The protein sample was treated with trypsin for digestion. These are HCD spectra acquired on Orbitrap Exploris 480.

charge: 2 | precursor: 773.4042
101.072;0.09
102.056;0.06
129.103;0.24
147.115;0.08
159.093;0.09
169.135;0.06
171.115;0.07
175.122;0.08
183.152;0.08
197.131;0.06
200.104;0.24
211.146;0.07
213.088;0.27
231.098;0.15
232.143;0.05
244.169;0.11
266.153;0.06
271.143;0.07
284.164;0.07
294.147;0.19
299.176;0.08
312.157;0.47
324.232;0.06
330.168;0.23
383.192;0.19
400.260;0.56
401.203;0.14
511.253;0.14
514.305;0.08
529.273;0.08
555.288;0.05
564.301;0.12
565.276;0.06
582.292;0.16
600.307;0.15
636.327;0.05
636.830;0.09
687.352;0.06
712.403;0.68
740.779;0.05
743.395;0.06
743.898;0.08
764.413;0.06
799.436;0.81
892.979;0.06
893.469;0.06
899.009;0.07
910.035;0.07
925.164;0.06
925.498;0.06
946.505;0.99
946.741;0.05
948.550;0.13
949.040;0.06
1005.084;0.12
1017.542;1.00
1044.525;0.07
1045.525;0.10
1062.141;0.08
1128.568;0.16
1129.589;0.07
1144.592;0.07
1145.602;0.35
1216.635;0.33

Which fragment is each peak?
- y_1, 147.115
- y_4, 400.260
- y_5, 514.305
- y_7, 712.403
- y_8, 799.436
- y_9, 946.505
- y_10, 1017.542
- y_11, 1145.602
- y_12, 1216.635
- b_2, 231.098
- b_3, 330.168
- b_4, 401.203
- b_5, 529.273
- b_6, 600.307
- y_1-H2O, 129.103
- y_11-NH3, 1128.568
- y_11-H2O 2+, 564.301
- b_2-H2O, 213.088
- b_3-H2O, 312.157
- b_4-H2O, 383.192
- b_5-H2O, 511.253
- b_6-H2O, 582.292
- a_1, 102.056
- int. VA, 171.115
- int. AQ, 200.104
- int. AQA, 271.143
- int. VAQ, 299.176
- immonium Q, 101.072

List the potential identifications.
1. ETVAQAFSPTNPGVK, 0.99

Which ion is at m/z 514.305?
The peak at m/z 514.305 belongs to y_5, i.e. the last 5 residues (NPGVK), charge 1+.

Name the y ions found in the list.
y1, y4, y5, y7, y8, y9, y10, y11 and y12.

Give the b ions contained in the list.
b2, b3, b4, b5 and b6.

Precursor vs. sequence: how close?
m/z calculated: 773.3990. Resulting error: +6.7 ppm.